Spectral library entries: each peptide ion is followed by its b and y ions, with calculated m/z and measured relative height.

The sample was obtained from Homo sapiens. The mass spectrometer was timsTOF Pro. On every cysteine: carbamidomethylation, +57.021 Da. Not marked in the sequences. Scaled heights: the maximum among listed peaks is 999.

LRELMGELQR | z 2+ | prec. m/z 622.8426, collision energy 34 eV
• 303.1775, 321 "y2"
• 399.2350, 321 "b3"
• 416.2616, 425 "y3"
• 512.3191, 390 "b4"
• 602.3256, 115 "y5"
• 643.3596, 333 "b5"
• 700.3810, 390 "b6"
• 733.3661, 539 "y6"
• 829.4236, 264 "b7"
• 846.4502, 539 "y7"
• 975.4928, 999 "y8"
• 1070.5663, 333 "b9"

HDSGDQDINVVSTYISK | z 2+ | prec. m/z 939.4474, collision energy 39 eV
• 234.1448, 661 "y2"
• 253.0931, 999 "b2"
• 340.1252, 646 "b3"
• 347.2289, 191 "y3"
• 510.2922, 838 "y4"
• 512.1736, 162 "b5"
• 611.3399, 529 "y5"
• 640.2321, 162 "b6"
• 698.3719, 514 "y6"
• 755.2591, 867 "b7"
• 797.4404, 338 "y7"
• 868.3431, 823 "b8"
• 896.5088, 309 "y8"
• 982.3861, 661 "b9"
• 1010.5517, 485 "y9"
• 1081.4545, 896 "b10"
• 1123.6357, 147 "y10"
• 1180.5229, 735 "b11"
• 1368.6027, 147 "b13"

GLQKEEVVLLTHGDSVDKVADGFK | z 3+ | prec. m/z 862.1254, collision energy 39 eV
• 299.1714, 662 "b3"
• 351.2027, 109 "y3"
• 466.2296, 261 "y4"
• 537.2667, 565 "y5"
• 556.3090, 282 "b5"
• 636.3351, 608 "y6"
• 674.3852, 348 "b12++"
• 685.3515, 434 "b6"
• 687.8361, 554 "y13++"
• 702.8959, 337 "b13++"
• 738.3599, 576 "y14++"
• 764.4301, 119 "y7"
• 784.4199, 337 "b7"
• 803.9254, 337 "b15++"
• 883.4883, 500 "b8"
• 950.5124, 152 "y18++"
• 996.5724, 358 "b9"
• 1015.0337, 793 "y19++"
• 1065.5575, 337 "y10"
• 1079.5549, 239 "y20++"
• 1117.5868, 999 "b21++"
• 1143.6024, 380 "y21++"

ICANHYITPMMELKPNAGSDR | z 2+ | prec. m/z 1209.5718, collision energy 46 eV
• 434.1994, 405 "y4"
• 596.2609, 594 "b5"
• 716.3322, 999 "y7"
• 759.3243, 945 "b6"
• 844.4272, 297 "y8"
• 872.4083, 351 "b7"
• 973.4560, 526 "b8"
• 1201.5493, 486 "b10"
• 1445.6875, 391 "y13"
• 1702.8114, 472 "b14"

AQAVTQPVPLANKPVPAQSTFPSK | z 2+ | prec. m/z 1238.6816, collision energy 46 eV
• 331.1976, 999 "y3"
• 471.2562, 678 "b5"
• 579.3137, 446 "y5"
• 599.3148, 178 "b6"
• 666.3457, 178 "y6"
• 795.4359, 589 "b8"
• 962.4942, 357 "y9"
• 1158.6154, 196 "y11"
• 1682.9589, 410 "b17"

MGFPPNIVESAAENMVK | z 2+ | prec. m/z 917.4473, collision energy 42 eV
• 336.1376, 376 "b3"
• 377.2217, 311 "y3"
• 433.1904, 333 "b4"
• 491.2646, 516 "y4"
• 620.3073, 999 "y5"
• 691.3444, 483 "y6"
• 757.3702, 806 "b7"
• 849.4135, 118 "y8"
• 856.4386, 827 "b8"
• 978.4561, 537 "y9"
• 985.4811, 269 "b9"
• 1077.5245, 440 "y10"

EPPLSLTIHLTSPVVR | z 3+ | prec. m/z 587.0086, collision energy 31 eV
• 454.7693, 571 "y8++"
• 470.3085, 428 "y4"
• 511.3113, 500 "y9++"
• 557.3406, 428 "y5"
• 561.8351, 657 "y10++"
• 618.3771, 771 "y11++"
• 658.3882, 771 "y6"
• 661.8932, 571 "y12++"
• 718.4352, 928 "y13++"
• 743.4192, 742 "b14++"
• 766.9616, 999 "y14++"
• 771.4723, 928 "y7"
• 908.5312, 528 "y8"
• 1021.6153, 714 "y9"